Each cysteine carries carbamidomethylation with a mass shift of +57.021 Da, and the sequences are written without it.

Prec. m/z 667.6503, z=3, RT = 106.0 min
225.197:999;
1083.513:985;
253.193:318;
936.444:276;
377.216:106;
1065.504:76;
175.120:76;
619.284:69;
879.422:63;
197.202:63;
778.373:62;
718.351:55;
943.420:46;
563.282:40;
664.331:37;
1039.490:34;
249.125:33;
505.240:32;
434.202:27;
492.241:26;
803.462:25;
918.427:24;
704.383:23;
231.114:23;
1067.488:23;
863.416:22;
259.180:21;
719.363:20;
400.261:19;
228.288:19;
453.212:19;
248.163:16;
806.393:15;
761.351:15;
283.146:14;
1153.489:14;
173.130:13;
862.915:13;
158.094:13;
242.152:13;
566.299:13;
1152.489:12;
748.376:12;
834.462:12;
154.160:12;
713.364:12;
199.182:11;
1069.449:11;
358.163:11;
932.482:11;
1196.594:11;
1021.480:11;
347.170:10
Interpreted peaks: 175.120 -> y_1; 347.170 -> y_3; 434.202 -> y_4; 505.240 -> y_5; 619.284 -> y_6; 718.351 -> y_7; 932.482 -> y_9; 748.376 -> y_14++; 862.915 -> y_16++; 936.444 -> y_17++; 1069.449 -> b_9; 158.094 -> y_1-NH3; 1152.489 -> b_10-H2O; 1153.489 -> b_10-NH3; 249.125 -> a_2; 863.416 -> y_16++ M+1
Best candidate: EFNDALELDTIVNASGDR with a sodium ion in place of a proton (+21.982 Da); the site is not settled
Chance of being right: 0.90
Observed mass: 1999.929 Da

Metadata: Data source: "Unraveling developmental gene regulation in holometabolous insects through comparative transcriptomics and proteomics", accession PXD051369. The biological material was derived from Bombyx mori. The protease here was trypsin. Spectra from Orbitrap Exploris 480, fragmentation method HCD.